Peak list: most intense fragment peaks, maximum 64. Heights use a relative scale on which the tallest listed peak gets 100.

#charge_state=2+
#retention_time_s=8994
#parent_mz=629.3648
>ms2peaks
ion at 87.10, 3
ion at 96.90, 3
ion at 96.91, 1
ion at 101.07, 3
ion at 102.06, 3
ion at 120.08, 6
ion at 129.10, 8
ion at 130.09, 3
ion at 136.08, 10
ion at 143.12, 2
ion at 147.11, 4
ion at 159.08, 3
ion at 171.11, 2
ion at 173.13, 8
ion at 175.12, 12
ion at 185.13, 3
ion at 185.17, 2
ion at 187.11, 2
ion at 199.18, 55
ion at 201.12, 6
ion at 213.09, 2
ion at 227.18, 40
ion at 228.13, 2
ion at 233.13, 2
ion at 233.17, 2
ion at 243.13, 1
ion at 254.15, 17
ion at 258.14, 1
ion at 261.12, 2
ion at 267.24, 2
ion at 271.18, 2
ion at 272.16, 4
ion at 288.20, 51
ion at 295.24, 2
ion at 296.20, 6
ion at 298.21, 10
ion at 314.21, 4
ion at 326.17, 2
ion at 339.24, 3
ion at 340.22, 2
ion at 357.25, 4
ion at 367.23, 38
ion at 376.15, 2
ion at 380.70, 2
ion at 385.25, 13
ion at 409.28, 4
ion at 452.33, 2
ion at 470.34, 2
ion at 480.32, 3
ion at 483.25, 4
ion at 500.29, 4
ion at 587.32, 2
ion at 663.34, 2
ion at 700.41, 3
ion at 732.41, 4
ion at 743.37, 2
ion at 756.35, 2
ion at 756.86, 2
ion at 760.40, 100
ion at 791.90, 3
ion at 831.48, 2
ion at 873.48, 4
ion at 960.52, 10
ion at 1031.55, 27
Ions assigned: 175.12 y1 +R; 288.20 y2 +I; 500.29 y4 +PD; 663.34 y5 +Y; 760.40 y6 +P; 380.70 y6^2+; 873.48 y7 +I; 960.52 y8 +S; 1031.55 y9 +A; 227.18 b2 +II; 298.21 b3 +A; 385.25 b4 +S; 271.18 y2-NH3; 483.25 y4-NH3; 743.37 y6-NH3; 367.23 b4-H2O; 480.32 b5-H2O; 199.18 a2; 357.25 a4; 159.08 int AS; 173.13 int SI-CO; 185.13 int IA; 201.12 int SI; 213.09 int PD; 233.13 int PY-CO; 254.15 int IAS-H2O; 261.12 int PY; 272.16 int IAS; 326.17 int PDI; 376.15 int YPD; 136.08 immonium Y
Proposed sequence: IIASIPYPDIR
Match probability: 0.99
Not ruled out: none
Modified residues: none | Molecular formula: C59H96N14O16 | Intensity explained: 83% | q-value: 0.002 | Residues whose order the peaks leave open: P8-D9

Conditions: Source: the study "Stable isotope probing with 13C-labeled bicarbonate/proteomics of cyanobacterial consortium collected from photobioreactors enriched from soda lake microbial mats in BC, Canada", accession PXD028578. Source species: Phormidium sp. OSCR. Conditions of this sample: material: cell pellet; treatment: 13C-bicarbonate (2% 13C); setting: stirred photobioreactor, 16:8 h light:dark. The protease used was trypsin. The spectra come from Q Exactive, and fragmentation was by HCD.